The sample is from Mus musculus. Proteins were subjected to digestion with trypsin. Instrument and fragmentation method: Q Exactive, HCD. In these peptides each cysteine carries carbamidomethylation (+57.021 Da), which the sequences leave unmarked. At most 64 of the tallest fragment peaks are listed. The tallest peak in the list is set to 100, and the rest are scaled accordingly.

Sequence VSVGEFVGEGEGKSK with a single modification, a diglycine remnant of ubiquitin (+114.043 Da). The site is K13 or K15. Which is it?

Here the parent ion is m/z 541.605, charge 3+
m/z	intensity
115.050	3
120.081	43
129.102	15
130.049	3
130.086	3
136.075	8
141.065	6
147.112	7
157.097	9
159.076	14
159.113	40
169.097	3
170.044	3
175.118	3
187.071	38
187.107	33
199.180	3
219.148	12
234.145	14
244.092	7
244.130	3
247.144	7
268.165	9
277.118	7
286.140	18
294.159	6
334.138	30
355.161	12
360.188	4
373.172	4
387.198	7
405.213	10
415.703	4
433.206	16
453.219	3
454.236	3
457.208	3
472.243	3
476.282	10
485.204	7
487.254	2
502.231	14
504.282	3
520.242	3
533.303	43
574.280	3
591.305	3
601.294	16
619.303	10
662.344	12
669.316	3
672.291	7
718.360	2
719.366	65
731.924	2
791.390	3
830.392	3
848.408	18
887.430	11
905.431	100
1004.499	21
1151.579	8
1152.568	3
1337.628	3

It sits on K13: VSVGEFVGEGEGK(gg)SK. Evidence: y1 at 147.112 and y2 at 234.145. Fits K13. Does not fit K15.

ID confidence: 0.99
Peak identities: 120.081: imm(F), 129.102: y1-H2O, 130.086: y1-NH3, 147.112: y1, 157.097: internal-VG, 159.076: internal-GE-CO, 159.113: a2, 169.097: b2-H2O, 187.071: internal-GE, 187.107: b2, 219.148: internal-FV-CO, 234.145: y2, 244.092: internal-GEG, 244.130: internal-SVG, 247.144: internal-FV, 268.165: b3-H2O, 277.118: internal-EF, 286.140: internal-VGE, 334.138: internal-GEF, 360.188: y6^2, 373.172: internal-SVGE, 387.198: internal-GK(gg)S, 415.703: y7-H2O^2, 433.206: internal-VGEF, 453.219: y8^2, 472.243: b5, 476.282: y3, 533.303: y4, 601.294: b6-H2O, 619.303: b6, 662.344: y5, 669.316: y12^2, 719.366: y6, 830.392: y7-H2O, 848.408: y7, 905.431: y8, 1004.499: y9, 1337.628: y12